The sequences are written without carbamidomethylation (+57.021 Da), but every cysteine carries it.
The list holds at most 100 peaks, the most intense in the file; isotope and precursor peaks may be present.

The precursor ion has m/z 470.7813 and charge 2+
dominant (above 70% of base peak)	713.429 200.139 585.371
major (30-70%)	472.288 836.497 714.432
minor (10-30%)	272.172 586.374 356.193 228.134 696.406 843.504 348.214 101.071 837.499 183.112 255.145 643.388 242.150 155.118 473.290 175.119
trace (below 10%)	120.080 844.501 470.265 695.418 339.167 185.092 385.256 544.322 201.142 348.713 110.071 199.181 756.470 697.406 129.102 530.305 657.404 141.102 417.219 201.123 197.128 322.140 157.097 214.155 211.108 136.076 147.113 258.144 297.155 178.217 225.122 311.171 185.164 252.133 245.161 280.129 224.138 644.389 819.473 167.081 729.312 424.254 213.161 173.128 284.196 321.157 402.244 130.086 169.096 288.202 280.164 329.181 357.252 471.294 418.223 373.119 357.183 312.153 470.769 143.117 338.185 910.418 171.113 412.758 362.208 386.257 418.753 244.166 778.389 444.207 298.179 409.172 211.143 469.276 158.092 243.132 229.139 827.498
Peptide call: NLQLSLPR
Probability: 0.99
Close rivals: n/a
Calculated mass: 939.5502 Da; Bonds covered: 5 of 7; Protein: Sortilin-related receptor (SORL1, Q92673); Position in protein: 1656-1663; Taxon: Homo sapiens; Neutral mass: 939.548 Da
Marked peaks: immonium Q (101.071), y1-NH3+ (158.092), int LS-CO (173.128), y1+ (175.119), int LS-H2O (183.112), a2+ (200.139), int LS (201.123), a2+ isotope (201.142), b2-NH3+ (211.108), int LP (211.143), int LQ-CO (214.155), b2+ (228.134), b2+ isotope (229.139), int LQ (242.150), y2-NH3+ (255.145), y2+ (272.172), int QLS-H2O (311.171), int QLS (329.181), b3-H2O+ (338.185), b3-NH3+ (339.167), y6-H2O++ (348.214), y6-H2O++ isotope (348.713), b3+ (356.193), y3+ (385.256), y3+ isotope (386.257), y5+ (585.371), y5+ isotope (586.374), y6-H2O+ (695.418), y6-NH3+ (696.406), y6-NH3+ isotope (697.406), y6+ (713.429), y6+ isotope (714.432)

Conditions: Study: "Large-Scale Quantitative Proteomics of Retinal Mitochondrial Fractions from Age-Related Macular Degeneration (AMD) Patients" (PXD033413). The sample comes from Homo sapiens. Recorded for this sample: material: retinal pigment epithelium, organelle-enriched fraction; clinical group: no AMD (Minnesota Grading System stage 1). The proteins were cleaved with trypsin. The instrument used was Orbitrap Fusion Lumos.